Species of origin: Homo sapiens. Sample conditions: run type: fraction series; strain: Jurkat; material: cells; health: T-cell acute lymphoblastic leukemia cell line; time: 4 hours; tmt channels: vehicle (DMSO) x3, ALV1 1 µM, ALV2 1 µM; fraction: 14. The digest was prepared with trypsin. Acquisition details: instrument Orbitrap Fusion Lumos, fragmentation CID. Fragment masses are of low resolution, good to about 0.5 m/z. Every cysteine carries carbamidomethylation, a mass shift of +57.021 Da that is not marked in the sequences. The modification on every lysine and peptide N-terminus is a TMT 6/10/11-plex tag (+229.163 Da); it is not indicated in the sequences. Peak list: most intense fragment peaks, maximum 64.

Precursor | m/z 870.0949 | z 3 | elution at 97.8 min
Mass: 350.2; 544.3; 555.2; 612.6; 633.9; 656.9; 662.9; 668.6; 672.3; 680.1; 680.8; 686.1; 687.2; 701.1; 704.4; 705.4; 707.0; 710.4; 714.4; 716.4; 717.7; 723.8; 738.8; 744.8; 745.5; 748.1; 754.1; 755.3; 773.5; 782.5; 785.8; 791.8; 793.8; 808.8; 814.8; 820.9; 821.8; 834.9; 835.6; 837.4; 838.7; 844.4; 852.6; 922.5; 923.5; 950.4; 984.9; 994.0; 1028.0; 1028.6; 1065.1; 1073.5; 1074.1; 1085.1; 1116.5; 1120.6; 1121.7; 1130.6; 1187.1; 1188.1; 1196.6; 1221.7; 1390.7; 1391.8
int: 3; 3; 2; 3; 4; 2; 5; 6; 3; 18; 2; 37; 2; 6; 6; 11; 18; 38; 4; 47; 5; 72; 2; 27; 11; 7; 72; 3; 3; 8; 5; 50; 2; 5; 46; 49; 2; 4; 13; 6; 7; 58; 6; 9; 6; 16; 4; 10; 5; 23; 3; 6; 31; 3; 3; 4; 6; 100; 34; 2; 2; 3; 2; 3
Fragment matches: 350.2 is y3 +ISM, 710.4 is y6 +SCI, 922.5 is y8 +PD, 1120.6 is y10 +PT, 814.8 is y14++, 680.8 is b10++, 744.8 is b11++ +Q, 844.4 is b13++ +PT, 950.4 is b15++ +PD, 994.0 is b16++ +S, 1073.5 is b17++ +C, 716.4 is b17+++, 754.1 is b18+++ +I, 791.8 is b19+++ +I, 820.9 is b20+++ +S, 923.5 is y8 isotope
Top candidate: IQHSITAQDHQPTPDSCIISM, confident, 99%
Molecular formula: C107[13C]4H179N30[15N]O37S2 | Theoretical neutral mass: 2607.2624 Da | Precursor mass error: +0.2 ppm | Share of listed intensity explained: 46% | Protein: Nuclear transport factor 2 (NUTF2, P61970) | Protein positions: 64-84 | Organism: Homo sapiens | Peptide ends: one end was not made by the enzyme | Residues the ladder does not order: I1-A7, Q8-H10, P12-T13, P14-D15